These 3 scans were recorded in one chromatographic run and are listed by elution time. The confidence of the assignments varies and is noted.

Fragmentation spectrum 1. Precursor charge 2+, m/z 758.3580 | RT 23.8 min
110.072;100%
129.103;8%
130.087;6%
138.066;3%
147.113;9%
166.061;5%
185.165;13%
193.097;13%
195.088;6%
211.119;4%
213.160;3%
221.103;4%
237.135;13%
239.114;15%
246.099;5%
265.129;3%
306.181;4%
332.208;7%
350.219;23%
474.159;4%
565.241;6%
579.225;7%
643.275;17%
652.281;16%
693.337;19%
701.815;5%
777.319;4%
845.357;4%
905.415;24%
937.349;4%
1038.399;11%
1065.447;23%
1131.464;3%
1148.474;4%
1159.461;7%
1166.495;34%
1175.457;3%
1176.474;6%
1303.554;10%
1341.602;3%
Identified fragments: 110.072 immonium H, 129.103 y1-18, 130.087 y1-17, 147.113 y1, 185.165 a2, 211.119 int HT-28, 213.160 b2, 221.103 int HT-18, 237.135 int VH, 239.114 int HT, 332.208 b3-18, 350.219 b3, 643.275 y11-18^2, 652.281 y11^2, 701.815 y12^2, 845.357 b7, 905.415 y8, 1065.447 y9, 1131.464 a10, 1148.474 y10-18, 1159.461 b10, 1166.495 y10, 1303.554 y11
Peptide candidates:
#1 IVHTC(+57.02)PDC(+57.02)PGPIK plus a sodium ion in place of a proton (+21.982 Da), site not determined - 0.90
Measured neutral mass: 1514.701 Da

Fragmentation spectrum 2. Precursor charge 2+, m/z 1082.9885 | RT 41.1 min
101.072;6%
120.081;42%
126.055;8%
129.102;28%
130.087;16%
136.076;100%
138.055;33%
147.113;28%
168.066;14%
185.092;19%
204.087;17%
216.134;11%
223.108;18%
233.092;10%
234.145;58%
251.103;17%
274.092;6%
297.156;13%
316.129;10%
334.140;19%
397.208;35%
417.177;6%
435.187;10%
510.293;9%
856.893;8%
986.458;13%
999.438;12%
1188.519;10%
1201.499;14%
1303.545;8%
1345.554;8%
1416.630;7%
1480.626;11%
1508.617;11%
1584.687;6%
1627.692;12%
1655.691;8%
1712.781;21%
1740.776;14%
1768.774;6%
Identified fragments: 101.072 immonium Q, 120.081 immonium F, 129.102 y1-18, 130.087 y1-17, 136.076 immonium Y, 147.113 y1, 216.134 y2-18, 223.108 a2, 233.092 b2-18, 234.145 y2, 251.103 b2, 297.156 int PAQ, 334.140 b3-18, 397.208 y3, 435.187 b4-18, 510.293 y4, 856.893 y15^2, 1188.519 y10, 1201.499 b11, 1303.545 y11, 1345.554 b13, 1416.630 y12, 1480.626 a14, 1508.617 b14, 1627.692 a15, 1655.691 b15, 1712.781 y15, 1740.776 a16, 1768.774 b16
Peptide candidates:
#1 YSTTPAQLDSDGSYFLYSK, carrying a sodium ion in place of a proton (+21.982 Da) at an undetermined site - 0.90
Measured neutral mass: 2163.962 Da

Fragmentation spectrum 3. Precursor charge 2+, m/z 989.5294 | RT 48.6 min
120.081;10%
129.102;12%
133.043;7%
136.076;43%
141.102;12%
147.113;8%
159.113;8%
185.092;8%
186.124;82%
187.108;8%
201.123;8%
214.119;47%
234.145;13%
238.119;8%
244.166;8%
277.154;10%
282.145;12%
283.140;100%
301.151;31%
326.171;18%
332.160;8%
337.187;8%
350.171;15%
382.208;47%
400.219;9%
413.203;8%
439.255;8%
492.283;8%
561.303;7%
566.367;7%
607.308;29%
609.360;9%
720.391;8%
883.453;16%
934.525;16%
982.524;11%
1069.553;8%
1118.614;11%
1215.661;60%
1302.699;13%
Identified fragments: 129.102 y1-18, 136.076 immonium Y, 147.113 y1, 159.113 int VS-28, 185.092 int SP, 186.124 a2, 187.108 int VS, 201.123 int LS, 214.119 b2, 234.145 y2, 277.154 int YL, 282.145 int SPP, 283.140 b3-18, 301.151 b3, 326.171 int PLD, 332.160 int SVY-18, 350.171 int SVY, 382.208 b4-18, 400.219 b4, 413.203 int SPLD, 439.255 int PLDL, 492.283 int PPSPL, 607.308 int PPSPLD, 609.360 y5, 934.525 y8, 1118.614 y10, 1215.661 y11, 1302.699 y12
Peptide candidates:
#1 (+57.02)-GVSVYLSPPSPLDLYVSK - 0.70
#2 something else - 0.30
Measured neutral mass: 1977.044 Da

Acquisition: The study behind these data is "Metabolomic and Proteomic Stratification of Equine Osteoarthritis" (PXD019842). Sampled organism(s): Equus caballus. Experimental condition: material: synovial fluid; extract: native (no depletion). The protease here was trypsin. Measured on Q Exactive.